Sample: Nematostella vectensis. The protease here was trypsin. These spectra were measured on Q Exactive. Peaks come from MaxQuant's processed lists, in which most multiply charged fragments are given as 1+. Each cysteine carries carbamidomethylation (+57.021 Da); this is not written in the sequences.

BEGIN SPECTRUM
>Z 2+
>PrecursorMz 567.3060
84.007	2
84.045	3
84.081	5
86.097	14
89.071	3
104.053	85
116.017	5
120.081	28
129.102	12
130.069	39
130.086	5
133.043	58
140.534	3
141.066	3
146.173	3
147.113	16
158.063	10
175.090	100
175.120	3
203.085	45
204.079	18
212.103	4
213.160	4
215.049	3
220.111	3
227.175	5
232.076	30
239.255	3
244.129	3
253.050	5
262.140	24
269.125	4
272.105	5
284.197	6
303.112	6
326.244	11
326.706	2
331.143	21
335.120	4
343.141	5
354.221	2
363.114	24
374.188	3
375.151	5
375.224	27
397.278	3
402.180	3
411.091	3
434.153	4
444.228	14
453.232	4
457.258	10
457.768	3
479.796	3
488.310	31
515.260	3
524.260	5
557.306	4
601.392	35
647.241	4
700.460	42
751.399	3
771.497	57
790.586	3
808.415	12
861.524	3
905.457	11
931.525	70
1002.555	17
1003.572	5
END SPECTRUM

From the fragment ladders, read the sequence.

The precursor's neutral mass is 1132.597 Da, given m/z 567.3060 and charge 2+.

y ladder (C-terminus first), start = water + proton (19.018):
y1 147.113: +128.095 = K
y2 262.140: +115.027 = D
y3 375.224: +113.084 = L/I
y4 488.310: +113.086 = L/I
y5 601.392: +113.082 = L/I
y6 700.460: +99.068 = V
y7 771.497: +71.037 = A
y8 931.525: +160.028 = C(+57.02)
y9 1002.555: +71.030 = A
Remainder from the last y ion to MH+: 131.05 = M

b series from the N-terminal end, starting value H+ (1.007):
b2 203.085: +202.078 = maybe A + M, or D + S, or T + T; order not shown
b3 363.114: +160.029 = C(+57.02)
b4 434.153: +71.039 = A

Match = MACAVLLLDK, mass (calc.) = 1132.598 Da. The ladders do not distinguish L from I.

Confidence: very strong
Ions assigned: imm(K-NH3) (84.081); imm(L/I) (86.097); imm(M) (104.053); y1-H2O (129.102); y1-NH3 (130.086); imm(C(cam)) (133.043); y1 (147.113); a2 (175.090); b2 (203.085); int. AC-CO (204.079); int. VL (213.160); int. LL (227.175); int. AC (232.076); y2-H2O (244.129); y2 (262.140); int. AVL (284.197); int. ACA (303.112); int. VLL (326.244); int. CAV (331.143); a3 (335.120); b3 (363.114); y3 (375.224); int. AVLL (397.278); int. ACAV (402.180); b4 (434.153); int. CAVL (444.228); y8-H2O++ (457.258); y4 (488.310); y5 (601.392); y6 (700.460); y7 (771.497); y8 (931.525); y9 (1002.555)